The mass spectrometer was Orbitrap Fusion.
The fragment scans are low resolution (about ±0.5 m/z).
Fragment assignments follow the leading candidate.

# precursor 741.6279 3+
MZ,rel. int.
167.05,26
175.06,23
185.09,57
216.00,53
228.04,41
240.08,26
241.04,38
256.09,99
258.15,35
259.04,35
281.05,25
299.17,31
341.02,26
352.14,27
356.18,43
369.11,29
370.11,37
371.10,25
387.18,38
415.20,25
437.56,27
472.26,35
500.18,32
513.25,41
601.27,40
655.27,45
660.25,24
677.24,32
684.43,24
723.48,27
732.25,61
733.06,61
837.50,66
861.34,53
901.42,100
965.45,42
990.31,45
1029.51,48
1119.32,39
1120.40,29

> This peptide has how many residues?
18 amino acid residues.

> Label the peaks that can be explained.
185.09 -> y1 +R[+10.0083], 256.09 -> y2 +A, 472.26 -> y4 +TD, 601.27 -> y5 +E, 732.25 -> y6 +M, 861.34 -> y7 +E, 990.31 -> y8 +E, 1119.32 -> y9 +E, 258.15 -> b2 +QE, 387.18 -> b3 +E, 167.05 -> y1-H2O, 240.08 -> b2-H2O, 241.04 -> b2-NH3, 369.11 -> b3-H2O, 370.11 -> b3-NH3, 500.18 -> b4-H2O, 1120.40 -> y9 iso1

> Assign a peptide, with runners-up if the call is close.
- QEEMNSQQEEEEMETDAR[+10.0083], almost certain

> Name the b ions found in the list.
b2 and b3.

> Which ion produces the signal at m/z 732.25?
The ion y6 accounts for m/z 732.25: the last 6 residues (METDAR), charge 1+.

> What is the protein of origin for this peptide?
Splicing factor 3B subunit 2 (SF3B2, Q13435), residues 284 to 301.